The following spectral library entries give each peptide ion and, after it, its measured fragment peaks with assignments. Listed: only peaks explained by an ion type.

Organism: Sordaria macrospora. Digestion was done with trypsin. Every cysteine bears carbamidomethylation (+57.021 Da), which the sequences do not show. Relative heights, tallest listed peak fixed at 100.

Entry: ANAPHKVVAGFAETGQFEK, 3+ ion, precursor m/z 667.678
147.113 8 y1
158.092 6 a2
169.061 20 b2-NH3
186.087 100 b2
201.086 7 internal AE
235.118 21 internal PH
257.124 24 b3
287.135 7 internal TGQ
363.213 6 internal PHK
423.223 28 y3
462.281 8 internal PHKV
491.235 8 b5
608.304 55 y5
619.328 8 b6
632.386 25 internal PHKVVA
709.349 93 y6
718.394 22 b7
817.465 12 b8
820.378 28 y7-H2O
838.392 85 y7
909.430 88 y8
945.514 17 b10
1056.492 17 y9
1113.522 50 y10
1184.559 22 y11
Match confidence: confident